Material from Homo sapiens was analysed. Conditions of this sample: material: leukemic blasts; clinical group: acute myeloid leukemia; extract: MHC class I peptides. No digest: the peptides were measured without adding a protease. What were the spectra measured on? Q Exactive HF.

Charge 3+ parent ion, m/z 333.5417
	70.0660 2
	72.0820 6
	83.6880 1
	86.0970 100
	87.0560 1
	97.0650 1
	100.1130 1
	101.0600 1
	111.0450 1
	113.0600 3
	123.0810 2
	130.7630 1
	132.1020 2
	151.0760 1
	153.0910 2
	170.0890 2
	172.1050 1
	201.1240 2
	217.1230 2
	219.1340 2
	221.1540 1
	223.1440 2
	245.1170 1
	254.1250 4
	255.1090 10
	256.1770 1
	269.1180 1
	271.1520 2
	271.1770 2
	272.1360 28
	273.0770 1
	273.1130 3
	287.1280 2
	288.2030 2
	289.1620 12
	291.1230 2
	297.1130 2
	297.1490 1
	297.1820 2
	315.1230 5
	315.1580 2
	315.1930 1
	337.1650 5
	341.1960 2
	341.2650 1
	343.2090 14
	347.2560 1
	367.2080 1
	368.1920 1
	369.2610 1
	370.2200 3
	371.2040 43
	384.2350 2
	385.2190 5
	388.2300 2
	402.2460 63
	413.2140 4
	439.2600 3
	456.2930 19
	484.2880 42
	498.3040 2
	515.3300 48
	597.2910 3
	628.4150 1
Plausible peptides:
1. DRVIINRL	0.60
2. DRVLINRI	0.40
Leucine and isoleucine cannot be told apart here.
Observed mass: 997.603 Da
Explained peaks for the first candidate: 72.0820: Imm-V, 86.0970: Imm-L/I, 87.0560: Imm-N, 132.1020: y1, 254.1250: b2-H2O, 255.1090: b2-NH3, 256.1770: internal-RV, 271.1520: internal-NR, 271.1770: y2-NH3, 272.1360: b2, 288.2030: y2, 343.2090: a3, 369.2610: internal-RVI, 371.2040: b3, 384.2350: y3-H2O, 385.2190: y3-NH3, 402.2460: y3, 456.2930: a4, 484.2880: b4, 498.3040: y4-NH3, 515.3300: y4, 628.4150: y5